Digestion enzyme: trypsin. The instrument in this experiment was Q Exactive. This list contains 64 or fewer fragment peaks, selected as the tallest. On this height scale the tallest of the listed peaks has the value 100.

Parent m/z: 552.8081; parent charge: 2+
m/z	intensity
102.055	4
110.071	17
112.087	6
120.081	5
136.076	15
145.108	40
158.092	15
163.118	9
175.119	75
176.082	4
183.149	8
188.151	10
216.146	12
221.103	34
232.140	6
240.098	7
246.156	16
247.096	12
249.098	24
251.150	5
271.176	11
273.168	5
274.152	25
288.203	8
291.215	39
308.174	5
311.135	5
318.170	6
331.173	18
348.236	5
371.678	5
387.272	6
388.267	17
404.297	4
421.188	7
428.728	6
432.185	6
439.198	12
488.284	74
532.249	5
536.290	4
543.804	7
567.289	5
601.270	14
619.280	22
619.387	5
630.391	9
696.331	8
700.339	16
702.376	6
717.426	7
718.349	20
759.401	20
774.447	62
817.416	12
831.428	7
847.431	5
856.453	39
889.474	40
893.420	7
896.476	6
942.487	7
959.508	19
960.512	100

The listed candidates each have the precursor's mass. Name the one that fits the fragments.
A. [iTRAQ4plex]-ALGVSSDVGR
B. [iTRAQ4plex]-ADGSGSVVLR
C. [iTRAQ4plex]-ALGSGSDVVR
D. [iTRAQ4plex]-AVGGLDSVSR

It is B, [iTRAQ4plex]-ADGSGSVVLR. b and y ions with a match: 4 for A, 13 for B, 5 for C and 3 for D.

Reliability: 0.99
Fragment matches: immonium R-NH3 = 112.087 | whole tag = 145.108 | y1-NH3 = 158.092 | y1 = 175.119 | a1 = 188.151 | b1 = 216.146 | y2-NH3 = 271.176 | y2 = 288.203 | b2 = 331.173 | y3 = 387.272 | b5 = 532.249 | precursor-H2O++ = 543.804 | b6-H2O = 601.270 | b6 = 619.280 | y6 = 630.391 | b7-H2O = 700.339 | y7 = 717.426 | b7 = 718.349 | y8 = 774.447 | b8 = 817.416 | y9 = 889.474